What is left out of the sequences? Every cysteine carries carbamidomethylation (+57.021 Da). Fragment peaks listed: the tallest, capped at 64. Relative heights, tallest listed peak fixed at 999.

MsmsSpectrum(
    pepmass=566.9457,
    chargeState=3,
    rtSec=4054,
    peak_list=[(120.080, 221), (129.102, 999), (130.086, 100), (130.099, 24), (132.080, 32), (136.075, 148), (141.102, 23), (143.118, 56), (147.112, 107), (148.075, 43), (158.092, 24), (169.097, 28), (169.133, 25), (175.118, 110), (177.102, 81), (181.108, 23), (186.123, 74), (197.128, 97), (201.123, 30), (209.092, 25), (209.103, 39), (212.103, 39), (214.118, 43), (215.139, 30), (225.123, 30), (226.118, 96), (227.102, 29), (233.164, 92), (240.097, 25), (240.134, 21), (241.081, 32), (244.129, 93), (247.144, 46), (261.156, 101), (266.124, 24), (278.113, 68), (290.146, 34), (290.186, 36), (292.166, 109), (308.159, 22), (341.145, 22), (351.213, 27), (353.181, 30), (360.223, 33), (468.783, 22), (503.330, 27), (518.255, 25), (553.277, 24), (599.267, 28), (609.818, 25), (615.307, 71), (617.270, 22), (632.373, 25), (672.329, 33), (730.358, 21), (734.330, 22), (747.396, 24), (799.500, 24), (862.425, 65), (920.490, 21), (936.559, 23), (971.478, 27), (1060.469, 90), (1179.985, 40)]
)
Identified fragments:
175.118  y1 +R
290.146  y2 +D
518.255  y4 +VE
615.307  y5 +P
308.159  y5²⁺
1060.469  y9
599.267  y10²⁺ +H
261.156  b2 +FI
158.092  y1-NH3
233.164  a2
266.124  int GAH
120.080  Imm-F
Likeliest peptide: FIIGAHGCEVPVEDR
Est. probability: 99%
Mods: only the fixed ones | Monoisotopic mass: 1697.8195 Da | Mass error: -2.5 ppm | Share of listed intensity explained: 21% | Backbone bonds with an ion: 7 of 14 | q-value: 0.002 | Protein match: UDP-GalNAc:beta-1,3-N-acetylgalactosaminyltransferase 2 (B3GALNT2, Q8NCR0) | Location: 92-106 | Species: Homo sapiens | Order not shown by the fragments: F1-I2, I3-A5, G7-V10, V12-E13

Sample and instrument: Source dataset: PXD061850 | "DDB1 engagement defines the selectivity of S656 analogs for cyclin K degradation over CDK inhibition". Origin (species): Homo sapiens. Sample conditions: strain: OCI-AML5; material: cells. Protease for the digest: trypsin. Spectra were recorded on Q Exactive HF using HCD fragmentation.